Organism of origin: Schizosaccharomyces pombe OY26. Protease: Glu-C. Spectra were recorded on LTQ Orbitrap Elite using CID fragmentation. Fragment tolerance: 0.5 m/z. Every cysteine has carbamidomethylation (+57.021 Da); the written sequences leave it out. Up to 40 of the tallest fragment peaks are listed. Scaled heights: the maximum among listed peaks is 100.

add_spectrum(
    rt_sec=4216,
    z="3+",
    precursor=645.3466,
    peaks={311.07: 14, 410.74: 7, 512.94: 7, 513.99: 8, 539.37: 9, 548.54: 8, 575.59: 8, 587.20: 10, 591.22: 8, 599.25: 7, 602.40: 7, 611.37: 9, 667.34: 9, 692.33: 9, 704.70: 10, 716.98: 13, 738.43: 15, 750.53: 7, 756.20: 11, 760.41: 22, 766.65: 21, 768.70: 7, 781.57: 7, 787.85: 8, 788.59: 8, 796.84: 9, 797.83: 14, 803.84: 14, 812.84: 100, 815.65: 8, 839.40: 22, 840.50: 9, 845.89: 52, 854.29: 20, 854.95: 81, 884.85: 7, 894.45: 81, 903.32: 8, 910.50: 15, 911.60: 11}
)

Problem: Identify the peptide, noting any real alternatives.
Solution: LLDGQKLQGAATAKEVYE
Assignment confidence: 0.99

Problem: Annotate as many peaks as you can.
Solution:
| m/z | ion |
|---|---|
| 311.07 | y2+ |
| 667.34 | y5+ |
| 738.43 | y6+ |
| 839.40 | y7+ |
| 910.50 | y8+ |
| 704.70 | y13++ |
| 796.84 | y15++ |
| 548.54 | b11++ |
| 812.84 | b16++ |
| 894.45 | b17++ |
| 750.53 | b7-H2O+ |
| 539.37 | y4+ or b11-H2O++ |
| 840.50 | y7+ 13C |
| 911.60 | y8+ 13C |

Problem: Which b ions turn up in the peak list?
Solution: b11, b16 and b17.

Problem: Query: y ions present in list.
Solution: y2, y5, y6, y7, y8, y13 and y15.

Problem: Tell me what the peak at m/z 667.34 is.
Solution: The signal at m/z 667.34 corresponds to y5+, namely the last 5 residues (KEVYE), charge 1+.

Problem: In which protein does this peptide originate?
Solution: Glycerol-3-phosphate dehydrogenase [NAD(+)] 2 (gpd2, Q09845), residues 322 to 339.